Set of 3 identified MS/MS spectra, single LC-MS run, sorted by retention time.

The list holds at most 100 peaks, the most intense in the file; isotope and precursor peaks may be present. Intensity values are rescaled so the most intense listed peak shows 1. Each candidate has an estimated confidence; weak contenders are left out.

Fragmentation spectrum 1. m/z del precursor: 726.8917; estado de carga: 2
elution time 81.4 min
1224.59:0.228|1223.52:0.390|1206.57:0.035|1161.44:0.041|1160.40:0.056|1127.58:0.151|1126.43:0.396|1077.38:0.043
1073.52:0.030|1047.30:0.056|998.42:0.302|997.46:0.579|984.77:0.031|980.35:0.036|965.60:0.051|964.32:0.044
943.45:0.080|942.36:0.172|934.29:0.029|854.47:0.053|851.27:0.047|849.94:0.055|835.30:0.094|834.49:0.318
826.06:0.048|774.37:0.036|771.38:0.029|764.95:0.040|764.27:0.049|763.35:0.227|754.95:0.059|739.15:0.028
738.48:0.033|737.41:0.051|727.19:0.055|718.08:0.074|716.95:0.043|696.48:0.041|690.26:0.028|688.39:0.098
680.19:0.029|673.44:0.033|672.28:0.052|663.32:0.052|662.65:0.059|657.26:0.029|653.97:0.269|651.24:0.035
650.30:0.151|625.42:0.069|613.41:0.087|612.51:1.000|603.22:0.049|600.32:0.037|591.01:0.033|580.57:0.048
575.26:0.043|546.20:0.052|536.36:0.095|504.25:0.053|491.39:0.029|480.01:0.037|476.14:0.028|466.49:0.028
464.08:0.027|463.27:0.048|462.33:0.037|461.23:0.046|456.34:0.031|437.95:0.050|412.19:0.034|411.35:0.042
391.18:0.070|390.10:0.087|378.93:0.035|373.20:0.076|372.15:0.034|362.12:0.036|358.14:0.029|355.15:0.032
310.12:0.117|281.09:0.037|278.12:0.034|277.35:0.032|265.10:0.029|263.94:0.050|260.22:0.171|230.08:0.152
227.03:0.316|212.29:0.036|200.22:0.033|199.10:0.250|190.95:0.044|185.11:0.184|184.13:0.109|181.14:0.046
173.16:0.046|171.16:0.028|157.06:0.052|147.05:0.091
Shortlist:
  GATPEYALNYILK, probability 0.99
Molecular formula: C68H105N15O20
Theoretical neutral mass: 1451.7660 Da
Matched peaks:
- 147.05: y1+
- 230.08: b3+
- 260.22: y2+
- 355.15: y3-H2O+
- 373.20: y3+
- 536.36: y4+
- 612.51: y10++
- 650.30: y5+
- 651.24: y5+ isotope
- 653.97: y11-H2O++
- 672.28: b7-H2O+
- 690.26: b7+
- 763.35: y6+
- 764.27: y6+ isotope
- 834.49: y7+
- 835.30: y7+ isotope
- 997.46: y8+
- 998.42: y8+ isotope
- 1126.43: y9+
- 1127.58: y9+ isotope
- 1206.57: y10-NH3+
- 1223.52: y10+
- 1224.59: y10+ isotope

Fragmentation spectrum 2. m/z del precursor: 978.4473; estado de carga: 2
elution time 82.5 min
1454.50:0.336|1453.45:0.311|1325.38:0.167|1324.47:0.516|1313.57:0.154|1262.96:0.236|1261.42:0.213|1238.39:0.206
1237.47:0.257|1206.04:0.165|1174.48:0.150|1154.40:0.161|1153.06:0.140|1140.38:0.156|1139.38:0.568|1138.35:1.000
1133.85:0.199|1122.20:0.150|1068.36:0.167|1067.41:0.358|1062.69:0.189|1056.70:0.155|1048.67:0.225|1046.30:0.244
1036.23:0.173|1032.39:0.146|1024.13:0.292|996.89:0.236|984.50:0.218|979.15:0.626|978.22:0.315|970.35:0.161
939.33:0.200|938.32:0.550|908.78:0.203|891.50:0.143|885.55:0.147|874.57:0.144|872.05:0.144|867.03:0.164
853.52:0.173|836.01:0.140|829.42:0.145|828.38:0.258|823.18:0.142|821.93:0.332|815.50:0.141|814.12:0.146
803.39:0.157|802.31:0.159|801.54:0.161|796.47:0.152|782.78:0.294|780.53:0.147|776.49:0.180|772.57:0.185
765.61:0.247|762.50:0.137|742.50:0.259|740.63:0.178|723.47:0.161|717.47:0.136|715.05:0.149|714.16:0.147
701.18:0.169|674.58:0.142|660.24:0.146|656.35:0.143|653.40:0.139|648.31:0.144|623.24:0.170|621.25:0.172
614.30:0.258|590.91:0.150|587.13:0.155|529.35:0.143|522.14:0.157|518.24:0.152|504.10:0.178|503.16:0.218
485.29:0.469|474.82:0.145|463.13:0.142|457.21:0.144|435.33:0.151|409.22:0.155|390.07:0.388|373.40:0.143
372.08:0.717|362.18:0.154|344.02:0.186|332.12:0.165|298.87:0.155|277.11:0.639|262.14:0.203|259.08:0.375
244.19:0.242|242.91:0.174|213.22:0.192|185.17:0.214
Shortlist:
  EM(ox)LLESVAESDDVLM(ox)DK, probability 0.99
Molecular formula: C80H134N18O34S2
Theoretical neutral mass: 1954.8751 Da
Matched peaks:
- 259.08: b2-H2O+
- 262.14: y2+
- 277.11: b2+
- 362.18: a3+
- 372.08: b3-H2O+
- 390.07: b3+
- 409.22: y3+
- 503.16: b4+
- 522.14: y4+
- 614.30: b5-H2O+
- 621.25: y5+
- 701.18: b6-H2O+
- 938.32: y8+
- 939.33: y8+ isotope
- 1067.41: y9+
- 1068.36: y9+ isotope
- 1138.35: y10+
- 1139.38: y10+ isotope
- 1237.47: y11+
- 1238.39: y11+ isotope
- 1324.47: y12+
- 1325.38: y12+ isotope
- 1453.45: y13+
- 1454.50: y13+ isotope

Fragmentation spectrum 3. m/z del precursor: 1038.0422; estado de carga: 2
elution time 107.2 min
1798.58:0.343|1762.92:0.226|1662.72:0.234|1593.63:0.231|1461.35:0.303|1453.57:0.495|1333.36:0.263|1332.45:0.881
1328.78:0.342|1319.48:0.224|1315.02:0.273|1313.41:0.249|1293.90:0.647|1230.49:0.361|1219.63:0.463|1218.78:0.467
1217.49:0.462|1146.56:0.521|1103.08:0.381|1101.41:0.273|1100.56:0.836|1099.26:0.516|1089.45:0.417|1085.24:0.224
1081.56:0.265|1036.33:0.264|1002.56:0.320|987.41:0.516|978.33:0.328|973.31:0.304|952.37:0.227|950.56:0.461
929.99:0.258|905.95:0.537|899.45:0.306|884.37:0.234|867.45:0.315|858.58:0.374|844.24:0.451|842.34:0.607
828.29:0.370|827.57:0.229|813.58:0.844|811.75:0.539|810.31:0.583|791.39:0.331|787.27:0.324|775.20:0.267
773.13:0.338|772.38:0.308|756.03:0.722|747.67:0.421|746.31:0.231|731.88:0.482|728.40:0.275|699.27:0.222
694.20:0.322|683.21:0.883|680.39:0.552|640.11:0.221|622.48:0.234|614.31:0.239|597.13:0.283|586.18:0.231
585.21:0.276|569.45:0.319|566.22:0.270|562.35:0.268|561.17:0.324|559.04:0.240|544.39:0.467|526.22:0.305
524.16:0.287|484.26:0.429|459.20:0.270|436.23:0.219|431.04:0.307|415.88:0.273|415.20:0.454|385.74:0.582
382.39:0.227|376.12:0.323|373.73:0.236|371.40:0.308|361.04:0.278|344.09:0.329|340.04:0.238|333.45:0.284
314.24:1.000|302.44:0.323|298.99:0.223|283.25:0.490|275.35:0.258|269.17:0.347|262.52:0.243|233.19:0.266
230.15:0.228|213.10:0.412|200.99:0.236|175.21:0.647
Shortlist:
  SLIVAMENPFDILAIDDAK, probability 0.90
Molecular formula: C93H151N21O30S
Theoretical neutral mass: 2074.0656 Da
Matched peaks:
- 200.99: b2+
- 314.24: b3+
- 484.26: b5+
- 561.17: y5+
- 597.13: b6-H2O+
- 614.31: y6-H2O+
- 728.40: y7-NH3+
- 858.58: y8+ or b8+
- 973.31: y9+
- 1217.49: y11+ or b11+
- 1662.72: y15+

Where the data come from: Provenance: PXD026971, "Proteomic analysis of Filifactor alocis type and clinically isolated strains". Species: Filifactor alocis. Conditions of this sample: material: cells; medium: fastidious anaerobe agar; time: 3 days; extract: tryptic digest (PreOmics iST). Digestion: trypsin. Instrument = Orbitrap Fusion; fragmentation = HCD. Expect fragment mass errors of up to 0.5 m/z.